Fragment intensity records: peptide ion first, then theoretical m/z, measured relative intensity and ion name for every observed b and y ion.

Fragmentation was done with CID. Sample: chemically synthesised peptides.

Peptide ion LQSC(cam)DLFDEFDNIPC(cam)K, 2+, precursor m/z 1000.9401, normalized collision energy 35
(307.143,39) "y2+"
(329.182,12) "b3+"
(404.196,999) "y3+"
(489.213,16) "b4+"
(517.280,69) "y4+"
(569.248,10) "y9++"
(604.240,51) "b5+"
(631.323,109) "y5+"
(699.324,45) "y11++"
(717.324,47) "b6+"
(746.350,172) "y6+"
(836.853,22) "y13++"
(864.392,115) "b7+"
(880.369,136) "y14++"
(893.419,173) "y7+"
(944.398,46) "y15++"
(979.419,149) "b8+"
(1022.461,191) "y8+"
(1108.462,71) "b9+"
(1137.488,404) "y9+"
(1255.530,71) "b10+"
(1284.557,344) "y10+"
(1370.557,109) "b11+"
(1397.641,133) "y11+"
(1484.600,68) "b12+"
(1512.667,74) "y12+"
(1597.684,845) "b13+"
(1672.698,38) "y13+"
(1694.737,11) "b14+"
(1759.730,164) "y14+"
(1854.767,20) "b15+"

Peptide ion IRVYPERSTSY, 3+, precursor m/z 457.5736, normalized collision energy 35
(182.081,172) "y1+"
(185.134,1) "b3++"
(266.666,14) "b4++"
(269.113,57) "y2+"
(270.192,7) "b2+"
(307.151,1) "y5++"
(315.192,23) "b5++"
(369.261,6) "b3+"
(370.161,4) "y3+"
(371.672,1) "y6++"
(379.713,37) "b6++"
(420.198,128) "y7++"
(501.280,14) "b8++"
(501.730,14) "y8++"
(532.324,65) "b4+"
(551.804,203) "b9++"
(595.320,999) "b10++"
(613.294,25) "y5+"
(629.315,1) "y10++"
(629.377,1) "b5+"
(742.337,8) "y6+"
(758.420,6) "b6+"
(839.389,19) "y7+"

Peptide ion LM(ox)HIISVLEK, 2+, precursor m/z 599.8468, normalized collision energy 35
(261.127,139) "b2+"
(276.155,34) "y2+"
(288.174,25) "y5++"
(312.681,5) "b5++"
(344.716,3) "y6++"
(356.197,7) "b6++"
(389.239,76) "y3+"
(398.186,107) "b3+"
(401.258,5) "y7++"
(405.731,5) "b7++"
(462.273,3) "b8++"
(469.787,999) "y8++"
(488.308,52) "y4+"
(511.270,278) "b4+"
(526.794,12) "b9++"
(543.305,226) "y9++"
(575.340,224) "y5+"
(624.354,113) "b5+"
(688.424,443) "y6+"
(711.386,22) "b6+"
(801.508,239) "y7+"
(810.454,59) "b7+"
(923.538,91) "b8+"
(938.567,734) "y8+"
(1052.581,82) "b9+"
(1085.602,7) "y9+"

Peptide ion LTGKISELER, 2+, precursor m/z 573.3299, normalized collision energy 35
(175.119,53) "y1+"
(215.139,34) "b2+"
(257.173,2) "b5++"
(272.160,8) "b3+"
(304.162,35) "y2+"
(317.164,3) "y5++"
(365.211,5) "b7++"
(400.255,177) "b4+"
(417.246,161) "y3+"
(421.753,2) "b8++"
(437.753,153) "y7++"
(466.264,725) "y8++"
(486.274,15) "b9++"
(513.340,340) "b5+"
(516.788,626) "y9++"
(546.288,107) "y4+"
(600.372,40) "b6+"
(633.320,923) "y5+"
(729.414,103) "b7+"
(746.404,999) "y6+"
(842.498,37) "b8+"
(874.499,65) "y7+"
(931.521,332) "y8+"
(971.541,89) "b9+"
(1032.568,18) "y9+"

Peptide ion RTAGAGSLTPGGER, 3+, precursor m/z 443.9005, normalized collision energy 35
(129.582,5) "b2++"
(152.584,1) "y2++"
(165.100,1) "b3++"
(175.119,8) "y1+"
(181.095,1) "y3++"
(209.606,2) "y4++"
(229.130,1) "b5++"
(257.640,7) "b6++"
(258.132,315) "y5++"
(258.156,315) "b2+"
(301.156,19) "b7++"
(304.162,2) "y2+"
(308.656,77) "y6++"
(329.193,5) "b3+"
(357.698,140) "b8++"
(361.183,10) "y3+"
(365.198,20) "y7++"
(386.215,17) "b4+"
(408.222,999) "b9++"
(408.714,999) "y8++"
(418.204,41) "y4+"
(456.749,25) "b10++"
(457.252,25) "b5+"
(472.743,5) "y10++"
(485.259,13) "b11++"
(501.254,3) "y11++"
(514.273,14) "b6+"
(515.257,585) "y5+"
(536.773,5) "y12++"
(578.291,5) "b13++"
(587.297,3) "y13++"
(601.305,41) "b7+"
(616.305,161) "y6+"
(714.389,58) "b8+"
(729.389,9) "y7+"
(815.437,96) "b9+"
(816.421,36) "y8+"